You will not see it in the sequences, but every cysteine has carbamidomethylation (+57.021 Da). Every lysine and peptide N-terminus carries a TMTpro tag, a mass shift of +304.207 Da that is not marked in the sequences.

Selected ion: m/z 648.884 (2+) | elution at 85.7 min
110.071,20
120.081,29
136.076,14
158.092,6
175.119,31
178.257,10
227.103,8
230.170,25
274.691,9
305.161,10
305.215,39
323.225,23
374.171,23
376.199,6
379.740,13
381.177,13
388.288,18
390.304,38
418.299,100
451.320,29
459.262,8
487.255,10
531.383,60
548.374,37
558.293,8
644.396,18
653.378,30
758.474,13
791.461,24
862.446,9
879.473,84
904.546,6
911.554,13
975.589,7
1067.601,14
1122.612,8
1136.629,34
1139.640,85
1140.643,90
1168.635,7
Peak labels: 175.12: y1, 653.38: y5, 879.47: y7, 418.30: b1, 644.40: b3, 791.46: b4, 904.55: b5, 975.59: b6, 158.09: y1-NH3, 305.16: y2-NH3, 376.20: y3-NH3, 862.45: y7-NH3, 390.30: a1, 374.17: int. PEF, 487.26: int. PEFI, 558.29: int. PEFIA, 120.08: imm. F, 305.22: cleaved tag
Call: IPEFIAFR
ID confidence: 0.99
Also possible: none
Modifications: only the fixed ones
Chemical formula: C57[13C]7H98N12[15N]2O14
Theoretical neutral mass: 1295.7562 Da
Share of listed intensity explained: 46%
Bond coverage: 6 of 7
From protein: N-alpha-acetyltransferase 25, NatB auxiliary subunit (Naa25, Q8BWZ3)
Protein's organism: Mus musculus

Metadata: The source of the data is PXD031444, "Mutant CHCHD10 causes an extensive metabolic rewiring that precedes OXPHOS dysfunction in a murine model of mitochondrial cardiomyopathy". Sample: Mus musculus. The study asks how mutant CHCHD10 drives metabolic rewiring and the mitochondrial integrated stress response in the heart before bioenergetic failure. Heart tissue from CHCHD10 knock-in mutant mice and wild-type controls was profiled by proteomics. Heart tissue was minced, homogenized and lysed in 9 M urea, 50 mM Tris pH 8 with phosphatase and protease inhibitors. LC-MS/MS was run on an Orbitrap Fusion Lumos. Digestion enzyme: trypsin. Acquisition: HCD on Orbitrap Fusion Lumos.